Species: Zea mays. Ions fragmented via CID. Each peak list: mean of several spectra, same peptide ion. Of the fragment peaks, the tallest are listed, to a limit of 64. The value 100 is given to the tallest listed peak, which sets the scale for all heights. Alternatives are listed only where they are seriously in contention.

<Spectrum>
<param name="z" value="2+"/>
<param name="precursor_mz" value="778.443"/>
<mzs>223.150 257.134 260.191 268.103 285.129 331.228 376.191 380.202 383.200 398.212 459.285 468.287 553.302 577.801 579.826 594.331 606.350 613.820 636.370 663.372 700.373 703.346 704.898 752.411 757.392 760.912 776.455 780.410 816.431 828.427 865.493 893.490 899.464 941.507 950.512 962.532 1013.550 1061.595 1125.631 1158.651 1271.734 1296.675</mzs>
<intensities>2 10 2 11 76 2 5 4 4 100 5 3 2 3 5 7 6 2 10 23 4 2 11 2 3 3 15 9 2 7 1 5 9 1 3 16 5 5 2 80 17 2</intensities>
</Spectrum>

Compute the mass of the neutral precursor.
1554.871 Da = 2 × (m/z − 1.00728).

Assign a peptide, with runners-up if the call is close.
FHLPVWLGFGAAIK
Certainty: 0.99

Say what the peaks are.
a2 at 257.134 | y2 at 260.191 | b2 at 285.129 | y3 at 331.228 | b3-H2O at 380.202 | internal PVW at 383.200 | b3 at 398.212 | y5 at 459.285 | internal PVWLG at 553.302 | b10++ at 577.801 | y11++ at 579.826 | b5 at 594.331 | y6 at 606.350 | y12++ at 636.370 | y7 at 663.372 | internal PVWLGF at 700.373 | y13++ at 704.898 | a6 at 752.411 | y8 at 776.455 | b6 at 780.410 | a7 at 865.493 | b7 at 893.490 | b8 at 950.512 | y9 at 962.532 | y10 at 1061.595 | y11 at 1158.651 | y12 at 1271.734 | b12 at 1296.675

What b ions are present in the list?
b2, b3, b5, b6, b7, b8, b10 and b12.

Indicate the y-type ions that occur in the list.
y2, y3, y5, y6, y7, y8, y9, y10, y11, y12 and y13.